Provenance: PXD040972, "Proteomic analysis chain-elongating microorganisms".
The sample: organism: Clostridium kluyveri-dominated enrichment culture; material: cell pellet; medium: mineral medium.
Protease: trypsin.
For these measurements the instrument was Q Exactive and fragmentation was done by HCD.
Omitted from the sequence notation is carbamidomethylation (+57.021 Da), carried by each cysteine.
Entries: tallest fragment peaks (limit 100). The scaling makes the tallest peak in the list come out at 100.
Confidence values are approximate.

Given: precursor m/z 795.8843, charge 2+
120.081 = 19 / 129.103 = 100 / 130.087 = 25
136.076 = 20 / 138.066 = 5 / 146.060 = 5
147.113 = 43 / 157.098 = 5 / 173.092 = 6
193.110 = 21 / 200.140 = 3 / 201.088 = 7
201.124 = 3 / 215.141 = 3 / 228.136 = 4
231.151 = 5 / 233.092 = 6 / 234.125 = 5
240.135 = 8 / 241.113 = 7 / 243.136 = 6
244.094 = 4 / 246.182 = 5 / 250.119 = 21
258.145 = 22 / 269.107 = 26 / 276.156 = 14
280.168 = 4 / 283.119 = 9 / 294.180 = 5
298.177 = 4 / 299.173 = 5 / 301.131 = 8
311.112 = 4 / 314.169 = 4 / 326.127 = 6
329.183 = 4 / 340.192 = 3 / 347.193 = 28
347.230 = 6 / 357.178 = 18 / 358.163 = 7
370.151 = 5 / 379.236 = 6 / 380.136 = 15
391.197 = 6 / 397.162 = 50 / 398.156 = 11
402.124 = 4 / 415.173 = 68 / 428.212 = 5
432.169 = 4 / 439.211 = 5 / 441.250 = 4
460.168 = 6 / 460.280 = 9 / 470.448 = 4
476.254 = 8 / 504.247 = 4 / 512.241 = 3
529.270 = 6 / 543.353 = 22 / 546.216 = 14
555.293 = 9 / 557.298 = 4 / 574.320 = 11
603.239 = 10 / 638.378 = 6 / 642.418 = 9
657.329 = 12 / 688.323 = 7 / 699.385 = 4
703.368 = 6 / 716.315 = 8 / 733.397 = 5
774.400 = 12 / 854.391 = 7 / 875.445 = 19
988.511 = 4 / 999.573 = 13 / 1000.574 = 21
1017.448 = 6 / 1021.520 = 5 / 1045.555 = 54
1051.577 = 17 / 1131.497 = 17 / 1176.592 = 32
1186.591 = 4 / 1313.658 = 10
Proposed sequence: NYHMGITAENIAEK
Assignment confidence: 99%
Modified residues: none; Elemental formula: C68H107N19O23S; Theoretical neutral mass: 1589.7508 Da; Error: +2.0 ppm; Cleavages seen: 12 of 13; Precursor neutral mass: 1589.754 Da; Termini: one end was not made by the enzyme; Order taken from the database: N1-Y2
Peak labels: 147.113 (y1), 276.156 (y2), 347.193 (y3), 460.280 (y4), 574.320 (y5), 703.368 (y6), 774.400 (y7), 875.445 (y8), 1045.555 (y10), 1176.592 (y11), 1313.658 (y12), 657.329 (y12++), 415.173 (b3), 546.216 (b4), 603.239 (b5), 716.315 (b6), 1017.448 (b9), 1131.497 (b10), 129.103 (y1-H2O), 130.087 (y1-NH3), 258.145 (y2-H2O), 329.183 (y3-H2O), 557.298 (y5-NH3), 397.162 (b3-H2O), 250.119 (a2), 688.323 (a6), 173.092 (internal TA), 200.140 (internal NI-CO), 201.088 (internal AE), 215.141 (internal IT), 228.136 (internal NI), 241.113 (internal HM-CO), 244.094 (internal EN), 269.107 (internal HM), 299.173 (internal NIA), 301.131 (internal YH), 326.127 (internal HMG), 357.178 (internal ENI), 428.212 (internal AENI), 432.169 (internal YHM), 439.211 (internal HMGI), 136.076 (immonium Y)